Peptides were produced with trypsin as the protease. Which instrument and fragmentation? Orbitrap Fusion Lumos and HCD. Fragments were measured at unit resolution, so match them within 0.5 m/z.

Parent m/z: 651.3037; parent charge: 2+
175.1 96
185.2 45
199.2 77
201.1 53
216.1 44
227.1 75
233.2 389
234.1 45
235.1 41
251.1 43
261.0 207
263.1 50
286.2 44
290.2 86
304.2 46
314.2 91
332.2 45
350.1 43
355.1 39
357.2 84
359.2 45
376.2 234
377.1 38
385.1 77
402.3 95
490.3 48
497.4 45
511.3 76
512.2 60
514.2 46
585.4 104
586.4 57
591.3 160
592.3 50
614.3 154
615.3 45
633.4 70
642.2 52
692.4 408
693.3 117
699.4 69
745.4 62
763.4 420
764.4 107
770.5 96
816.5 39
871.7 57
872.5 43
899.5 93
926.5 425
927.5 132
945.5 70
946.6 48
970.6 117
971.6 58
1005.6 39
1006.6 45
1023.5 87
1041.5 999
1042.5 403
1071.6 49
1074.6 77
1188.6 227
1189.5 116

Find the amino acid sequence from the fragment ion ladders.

The precursor m/z of 651.3037 at charge 2+ translates to a neutral mass of 1300.593 Da.

The y ladder begins at 19.018 (water plus a proton) and is read from the C-terminus:
y1 175.1: +156.1 = R
y2 290.2: +115.1 = D
y4 490.3: +200.1 = a gap (could be A + E, or C + P, or L/I + S, or T + V, in either order)
y5 591.3: +101.0 = T
y6 692.4: +101.1 = T
y7 763.4: +71.0 = A
y8 926.5: +163.1 = Y
y9 1041.5: +115.0 = D
y10 1188.6: +147.1 = F
Remaining mass between the last y ion and MH+: 113.0 = L/I

That gives LFDYATT{200.1}DR; these steps do not settle the rest. Leu and Ile weigh the same, so both are written L.

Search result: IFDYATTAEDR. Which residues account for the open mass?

200.1 = AE (calculated 200.080)
The whole peptide comes to 1300.594 Da, against 1300.593 measured.

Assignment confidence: 0.99
Labelled peaks:
m/z 175.1: y1
m/z 233.2: a2
m/z 290.2: y2
m/z 359.2: b3-NH3
m/z 376.2: b3
m/z 377.1: b3 iso1
m/z 402.3: y3-NH3
m/z 490.3: y4
m/z 511.3: a4
m/z 591.3: y5
m/z 692.4: y6
m/z 745.4: y7-H2O
m/z 763.4: y7
m/z 764.4: y7 iso1
m/z 926.5: y8
m/z 927.5: y8 iso1
m/z 1023.5: y9-H2O
m/z 1041.5: y9
m/z 1042.5: y9 iso1
m/z 1188.6: y10
m/z 1189.5: y10 iso1